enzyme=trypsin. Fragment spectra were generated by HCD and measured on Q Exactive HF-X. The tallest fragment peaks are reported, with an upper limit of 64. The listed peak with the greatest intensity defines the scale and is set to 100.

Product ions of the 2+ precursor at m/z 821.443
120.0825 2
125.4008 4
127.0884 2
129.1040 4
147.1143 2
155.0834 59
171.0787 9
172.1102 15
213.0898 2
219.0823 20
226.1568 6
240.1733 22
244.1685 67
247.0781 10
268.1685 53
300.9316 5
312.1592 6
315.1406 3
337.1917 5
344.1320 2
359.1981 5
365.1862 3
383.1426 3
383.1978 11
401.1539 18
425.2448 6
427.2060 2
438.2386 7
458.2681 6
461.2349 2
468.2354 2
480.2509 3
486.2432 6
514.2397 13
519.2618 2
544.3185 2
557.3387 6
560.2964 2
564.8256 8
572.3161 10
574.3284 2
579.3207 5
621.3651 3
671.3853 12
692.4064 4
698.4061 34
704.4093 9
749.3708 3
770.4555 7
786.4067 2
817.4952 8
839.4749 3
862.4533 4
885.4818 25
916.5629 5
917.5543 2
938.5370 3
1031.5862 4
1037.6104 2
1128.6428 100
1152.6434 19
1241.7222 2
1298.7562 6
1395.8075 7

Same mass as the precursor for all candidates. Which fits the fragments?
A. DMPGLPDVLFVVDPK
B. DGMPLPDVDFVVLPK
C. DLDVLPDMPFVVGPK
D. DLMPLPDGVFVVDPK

Choice A, DMPGLPDVLFVVDPK.

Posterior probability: 0.99
Peak assignments:
120.0825  imm(F)
127.0884  int. PG-28
129.1040  y1-18
147.1143  y1
155.0834  int. PG
213.0898  int. PD
219.0823  a2
226.1568  y2-18
244.1685  y2
247.0781  b2
268.1685  int. PGL
312.1592  int. PDV
344.1320  b3
359.1981  y3
383.1426  b4-18
383.1978  int. GLPD
401.1539  b4
425.2448  int. LPDV
458.2681  y4
480.2509  int. PGLPD
486.2432  a5
514.2397  b5
557.3387  y5
564.8256  y10^2+
572.3161  int. PDVLF
579.3207  int. PGLPDV
621.3651  y11^2+
671.3853  int. PDVLFV
698.4061  y13^2+
704.4093  y6
817.4952  y7
916.5629  y8
1031.5862  y9
1128.6428  y10
1241.7222  y11
1298.7562  y12
1395.8075  y13